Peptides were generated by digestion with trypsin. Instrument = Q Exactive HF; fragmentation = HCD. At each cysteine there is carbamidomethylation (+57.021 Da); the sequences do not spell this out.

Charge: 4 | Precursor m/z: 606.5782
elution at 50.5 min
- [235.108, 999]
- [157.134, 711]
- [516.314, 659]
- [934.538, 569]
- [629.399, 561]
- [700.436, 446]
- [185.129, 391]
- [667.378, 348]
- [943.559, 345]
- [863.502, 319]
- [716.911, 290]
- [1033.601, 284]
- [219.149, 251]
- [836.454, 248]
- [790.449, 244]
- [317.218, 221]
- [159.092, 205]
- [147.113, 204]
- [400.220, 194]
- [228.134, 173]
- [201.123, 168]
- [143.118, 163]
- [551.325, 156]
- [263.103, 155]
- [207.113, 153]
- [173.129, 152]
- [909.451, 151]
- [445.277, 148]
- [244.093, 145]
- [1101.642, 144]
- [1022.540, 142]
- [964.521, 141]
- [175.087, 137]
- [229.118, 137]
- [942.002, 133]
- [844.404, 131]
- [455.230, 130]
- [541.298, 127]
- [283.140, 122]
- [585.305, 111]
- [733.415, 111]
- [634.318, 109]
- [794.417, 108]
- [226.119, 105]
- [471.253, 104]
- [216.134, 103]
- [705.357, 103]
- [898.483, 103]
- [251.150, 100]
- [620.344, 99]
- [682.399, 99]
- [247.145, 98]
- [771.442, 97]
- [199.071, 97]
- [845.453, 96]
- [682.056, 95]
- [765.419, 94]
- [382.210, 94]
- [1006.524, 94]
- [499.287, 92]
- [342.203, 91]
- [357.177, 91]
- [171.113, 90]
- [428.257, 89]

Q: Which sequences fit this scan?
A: AILNESSEFVGDKVAYALAQGLK [99%]

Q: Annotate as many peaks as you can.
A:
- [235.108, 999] [int AY]
- [157.134, 711] [a2]
- [516.314, 659] [y5]
- [934.538, 569] [y9]
- [629.399, 561] [y6]
- [700.436, 446] [y7]
- [185.129, 391] [b2]
- [667.378, 348] [y13++]
- [943.559, 345] [?]
- [863.502, 319] [y8]
- [716.911, 290] [y14++]
- [1033.601, 284] [y10]
- [219.149, 251] [int FV-CO]
- [836.454, 248] [?]
- [790.449, 244] [y15++]
- [317.218, 221] [y3]
- [159.092, 205] [?]
- [147.113, 204] [y1]
- [400.220, 194] [int VGDK]
- [228.134, 173] [int LN]
- [201.123, 168] [?]
- [143.118, 163] [int VA-CO]
- [551.325, 156] [?]
- [263.103, 155] [?]
- [207.113, 153] [int AY-CO]
- [173.129, 152] [?]
- [909.451, 151] [?]
- [445.277, 148] [y4]
- [244.093, 145] [int NE]
- [1101.642, 144] [?]
- [1022.540, 142] [?]
- [964.521, 141] [?]
- [175.087, 137] [?]
- [229.118, 137] [?]
- [942.002, 133] [y18++]
- [844.404, 131] [b8]
- [455.230, 130] [?]
- [541.298, 127] [b5]
- [283.140, 122] [?]
- [585.305, 111] [?]
- [733.415, 111] [?]
- [634.318, 109] [?]
- [794.417, 108] [?]
- [226.119, 105] [?]
- [471.253, 104] [?]
- [216.134, 103] [?]
- [705.357, 103] [?]
- [898.483, 103] [y17++]
- [251.150, 100] [?]
- [620.344, 99] [?]
- [682.399, 99] [?]
- [247.145, 98] [int FV]
- [771.442, 97] [?]
- [199.071, 97] [?]
- [845.453, 96] [?]
- [682.056, 95] [?]
- [765.419, 94] [?]
- [382.210, 94] [?]
- [1006.524, 94] [y19++]
- [499.287, 92] [y5-NH3]
- [342.203, 91] [?]
- [357.177, 91] [int LNE]
- [171.113, 90] [int VA]
- [428.257, 89] [?]

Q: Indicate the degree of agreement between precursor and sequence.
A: Using the theoretical m/z of 606.5759, one obtains an error of +3.8 ppm.

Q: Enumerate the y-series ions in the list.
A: y1, y3, y4, y5, y6, y7, y8, y9, y10, y13, y14, y15, y17, y18 and y19.